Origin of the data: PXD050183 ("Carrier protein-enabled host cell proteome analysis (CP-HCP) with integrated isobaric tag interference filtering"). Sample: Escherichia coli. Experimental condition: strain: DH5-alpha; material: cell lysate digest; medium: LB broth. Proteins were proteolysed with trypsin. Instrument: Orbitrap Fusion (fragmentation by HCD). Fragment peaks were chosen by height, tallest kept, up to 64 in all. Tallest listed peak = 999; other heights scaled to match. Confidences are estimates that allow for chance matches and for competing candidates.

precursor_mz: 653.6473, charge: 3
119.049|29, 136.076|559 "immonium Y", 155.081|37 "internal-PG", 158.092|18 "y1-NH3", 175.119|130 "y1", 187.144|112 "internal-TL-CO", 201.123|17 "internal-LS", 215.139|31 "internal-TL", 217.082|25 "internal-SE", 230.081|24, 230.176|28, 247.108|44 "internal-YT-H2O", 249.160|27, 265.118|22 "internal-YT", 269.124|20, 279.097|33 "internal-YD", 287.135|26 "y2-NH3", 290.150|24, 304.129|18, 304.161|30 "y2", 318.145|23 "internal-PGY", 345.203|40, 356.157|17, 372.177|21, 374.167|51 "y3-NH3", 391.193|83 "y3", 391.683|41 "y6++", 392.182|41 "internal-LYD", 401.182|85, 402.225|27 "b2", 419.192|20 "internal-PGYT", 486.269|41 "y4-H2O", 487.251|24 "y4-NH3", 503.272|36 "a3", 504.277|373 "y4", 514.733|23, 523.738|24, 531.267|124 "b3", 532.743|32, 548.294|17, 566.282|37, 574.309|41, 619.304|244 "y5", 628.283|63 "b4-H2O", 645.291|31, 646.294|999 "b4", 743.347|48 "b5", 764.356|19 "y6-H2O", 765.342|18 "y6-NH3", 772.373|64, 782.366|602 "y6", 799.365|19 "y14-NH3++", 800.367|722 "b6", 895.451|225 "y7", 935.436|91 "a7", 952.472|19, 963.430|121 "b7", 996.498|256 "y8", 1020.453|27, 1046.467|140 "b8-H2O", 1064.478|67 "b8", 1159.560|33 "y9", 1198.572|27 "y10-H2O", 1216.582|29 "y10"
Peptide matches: {"[TMT6plex]-DGEDPGYTLYDLSER": "99%"}
Calculated monoisotopic mass: 1957.9108 Da
Explained intensity: 90%
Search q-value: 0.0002
Protein: Glutamate decarboxylase beta (gadB, P69911)
Protein positions: 384-398